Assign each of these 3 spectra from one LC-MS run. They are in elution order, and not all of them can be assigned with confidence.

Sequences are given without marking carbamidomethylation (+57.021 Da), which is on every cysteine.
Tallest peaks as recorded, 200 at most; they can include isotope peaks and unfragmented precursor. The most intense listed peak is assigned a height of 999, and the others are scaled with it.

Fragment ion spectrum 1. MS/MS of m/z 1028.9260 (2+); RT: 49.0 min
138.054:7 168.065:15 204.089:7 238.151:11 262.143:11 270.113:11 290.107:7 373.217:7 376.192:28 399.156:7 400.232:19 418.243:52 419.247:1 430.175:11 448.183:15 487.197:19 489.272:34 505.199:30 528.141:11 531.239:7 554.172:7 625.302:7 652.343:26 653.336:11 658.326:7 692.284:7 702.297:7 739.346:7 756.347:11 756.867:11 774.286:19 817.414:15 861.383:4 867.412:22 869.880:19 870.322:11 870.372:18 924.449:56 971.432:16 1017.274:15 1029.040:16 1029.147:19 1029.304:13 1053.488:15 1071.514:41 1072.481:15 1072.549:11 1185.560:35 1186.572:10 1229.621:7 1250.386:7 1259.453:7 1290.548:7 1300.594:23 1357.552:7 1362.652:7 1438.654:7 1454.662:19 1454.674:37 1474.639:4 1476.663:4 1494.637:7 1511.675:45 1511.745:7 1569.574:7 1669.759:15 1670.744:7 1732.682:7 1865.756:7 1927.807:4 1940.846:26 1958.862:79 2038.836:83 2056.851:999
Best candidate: YGS(+79.97)GTGPGDNFGSQYLNSR (prob. 0.95); or YGSGT(+79.97)GPGDNFGSQYLNSR (prob. 0.05)
The site of the modification is ambiguous.
Identified fragments (best match):
  290.107 b3-H3PO4
  376.192 y3
  448.183 b5-H3PO4
  489.272 y4
  505.199 b6-H3PO4
  528.141 b5-H2O
  652.343 y5
  756.347 y14^2+
  867.412 y7
  869.880 y17-H3PO4^2+
  924.449 y8
  1053.488 y9-H2O
  1071.514 y9
  1185.560 y10
  1186.572 y10 M+1
  1259.453 b13-H2O
  1300.594 y11
  1454.662 y13
  1494.637 y14-NH3
  1511.675 y14
  1669.759 y16

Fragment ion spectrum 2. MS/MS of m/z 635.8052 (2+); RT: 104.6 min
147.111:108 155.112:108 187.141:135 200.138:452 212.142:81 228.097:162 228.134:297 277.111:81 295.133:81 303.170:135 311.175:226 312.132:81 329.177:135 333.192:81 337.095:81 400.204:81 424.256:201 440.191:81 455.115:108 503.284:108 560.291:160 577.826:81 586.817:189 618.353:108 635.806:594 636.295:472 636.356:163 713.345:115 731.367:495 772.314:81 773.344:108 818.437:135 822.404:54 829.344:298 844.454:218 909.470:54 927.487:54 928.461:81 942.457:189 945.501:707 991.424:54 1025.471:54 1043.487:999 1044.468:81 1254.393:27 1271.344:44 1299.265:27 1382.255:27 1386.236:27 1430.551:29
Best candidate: NITLGNGTVSS(+79.97)K (prob. 0.65); or NITLGNGTVS(+79.97)SK (prob. 0.25)
The site of the modification is ambiguous.
Identified fragments (best match):
  147.111 y1
  200.138 a2
  228.134 b2
  303.170 y3-H3PO4
  311.175 b3-H2O
  329.177 b3
  424.256 b4-H2O
  503.284 y5-H3PO4
  560.291 y6-H3PO4
  586.817 prec-H3PO4^2+
  635.806 prec^2+
  731.367 y8-H3PO4
  772.314 y7
  829.344 y8
  844.454 y9-H3PO4
  945.501 y10-H3PO4
  1025.471 y10-H2O
  1043.487 y10

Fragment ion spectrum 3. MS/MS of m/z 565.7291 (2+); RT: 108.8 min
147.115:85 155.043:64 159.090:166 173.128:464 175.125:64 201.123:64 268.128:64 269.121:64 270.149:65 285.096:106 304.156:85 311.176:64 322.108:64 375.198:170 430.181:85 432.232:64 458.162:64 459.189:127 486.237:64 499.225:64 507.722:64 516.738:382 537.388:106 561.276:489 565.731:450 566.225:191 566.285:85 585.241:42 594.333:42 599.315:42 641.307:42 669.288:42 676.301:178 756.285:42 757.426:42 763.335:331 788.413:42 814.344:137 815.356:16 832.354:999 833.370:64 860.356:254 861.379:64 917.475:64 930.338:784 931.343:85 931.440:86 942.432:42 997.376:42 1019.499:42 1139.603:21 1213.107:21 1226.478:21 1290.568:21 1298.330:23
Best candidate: TVS(+79.97)SDWAER (prob. 0.99)
Identified fragments:
  159.090 imm(W)
  173.128 a2
  201.123 b2
  270.149 b3-H3PO4
  304.156 y2
  375.198 y3
  516.738 prec-H3PO4^2+
  561.276 y4
  565.731 prec^2+
  676.301 y5
  763.335 y6
  832.354 y7-H3PO4
  930.338 y7
  931.343 y7 M+1

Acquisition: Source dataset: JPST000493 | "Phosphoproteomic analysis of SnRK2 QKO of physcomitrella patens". Sample conditions: organism: Physcomitrella patens. Protease for the digest: trypsin. Instrument used: TripleTOF 5600.